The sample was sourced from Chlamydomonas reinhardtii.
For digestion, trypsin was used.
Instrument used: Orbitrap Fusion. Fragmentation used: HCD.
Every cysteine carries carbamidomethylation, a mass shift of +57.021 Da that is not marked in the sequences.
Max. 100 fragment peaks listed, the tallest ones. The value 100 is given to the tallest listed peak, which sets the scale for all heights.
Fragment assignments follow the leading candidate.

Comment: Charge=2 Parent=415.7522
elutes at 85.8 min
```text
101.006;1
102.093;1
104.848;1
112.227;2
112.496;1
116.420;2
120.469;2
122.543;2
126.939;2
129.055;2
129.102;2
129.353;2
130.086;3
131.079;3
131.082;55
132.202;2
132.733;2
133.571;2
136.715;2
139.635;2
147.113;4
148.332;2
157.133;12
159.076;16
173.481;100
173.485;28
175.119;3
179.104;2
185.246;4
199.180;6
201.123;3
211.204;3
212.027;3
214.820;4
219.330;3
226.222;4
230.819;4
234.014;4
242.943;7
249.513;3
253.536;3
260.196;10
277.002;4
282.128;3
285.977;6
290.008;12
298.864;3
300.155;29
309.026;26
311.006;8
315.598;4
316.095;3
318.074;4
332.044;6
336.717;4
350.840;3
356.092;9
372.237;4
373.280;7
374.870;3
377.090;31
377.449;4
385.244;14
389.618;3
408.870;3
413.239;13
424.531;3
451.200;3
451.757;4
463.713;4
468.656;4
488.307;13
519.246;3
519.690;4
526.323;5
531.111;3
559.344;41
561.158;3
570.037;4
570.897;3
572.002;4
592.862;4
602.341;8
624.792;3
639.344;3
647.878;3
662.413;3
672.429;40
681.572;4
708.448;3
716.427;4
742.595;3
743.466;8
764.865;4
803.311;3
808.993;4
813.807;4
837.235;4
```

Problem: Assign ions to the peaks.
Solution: 147.113 [y1], 260.196 [y2], 373.280 [y3], 488.307 [y4], 559.344 [y5], 672.429 [y6], 336.717 [y6^2], 743.466 [y7], 372.237 [y7^2], 159.076 [b2], 129.102 [y1-H2O], 130.086 [y1-NH3], 131.082 [a2], 300.155 [int LAD], 413.239 [int LADL]

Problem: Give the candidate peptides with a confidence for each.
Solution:
1. SALADLLK | 0.99

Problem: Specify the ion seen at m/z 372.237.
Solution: m/z 372.237, ion y7^2, the last 7 residues (ALADLLK), charge 2+.

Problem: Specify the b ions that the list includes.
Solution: b2.

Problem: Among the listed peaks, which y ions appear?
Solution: y1, y2, y3, y4, y5, y6 and y7.

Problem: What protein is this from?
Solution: MEKHLA domain-containing protein (CHLRE_03g186000v5, A0A2K3DY23), residues 53 to 60.